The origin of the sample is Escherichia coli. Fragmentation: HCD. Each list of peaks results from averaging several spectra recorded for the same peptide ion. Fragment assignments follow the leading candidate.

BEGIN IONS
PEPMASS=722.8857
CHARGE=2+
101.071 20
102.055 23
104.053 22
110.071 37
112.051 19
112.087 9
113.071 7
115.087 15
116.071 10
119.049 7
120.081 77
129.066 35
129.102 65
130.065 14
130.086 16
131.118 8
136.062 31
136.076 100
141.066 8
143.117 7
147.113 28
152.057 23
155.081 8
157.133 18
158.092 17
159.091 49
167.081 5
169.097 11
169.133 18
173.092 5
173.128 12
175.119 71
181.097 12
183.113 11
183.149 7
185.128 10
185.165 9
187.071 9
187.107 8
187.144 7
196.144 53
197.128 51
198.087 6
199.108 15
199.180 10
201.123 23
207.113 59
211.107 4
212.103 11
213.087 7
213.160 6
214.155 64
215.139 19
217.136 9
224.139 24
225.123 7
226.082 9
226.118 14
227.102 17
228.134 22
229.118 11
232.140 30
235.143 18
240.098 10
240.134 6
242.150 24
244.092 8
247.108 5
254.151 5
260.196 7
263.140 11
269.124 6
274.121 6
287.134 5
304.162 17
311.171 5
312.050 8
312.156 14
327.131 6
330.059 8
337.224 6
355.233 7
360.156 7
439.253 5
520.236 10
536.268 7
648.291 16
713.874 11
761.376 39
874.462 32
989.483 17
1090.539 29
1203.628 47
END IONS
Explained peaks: {"175.119": "y1 +R", "304.162": "y2 +D(+14.02)", "520.236": "y4 +SE", "648.291": "y5 +Q", "761.376": "y6 +I", "874.462": "y7 +I", "989.483": "y8 +D", "1090.539": "y9 +T", "1203.628": "y10 +L", "242.150": "b2 +QI", "355.233": "b3 +L", "158.092": "y1-NH3", "287.134": "y2-NH3", "224.139": "b2-H2O", "225.123": "b2-NH3", "337.224": "b3-H2O", "439.253": "b4-NH3", "101.071": "a1", "214.155": "a2", "713.874": "precursor-H2O^2", "102.055": "Imm-E", "112.087": "Imm-R-NH3"}
Proposed peptide: QILTDIIQSED(+14.02)R (0.98)
Modified residues: methylation on D11; Elemental formula: C61H105N17O23; Share of listed intensity explained: 29%; Bonds covered: 9 of 11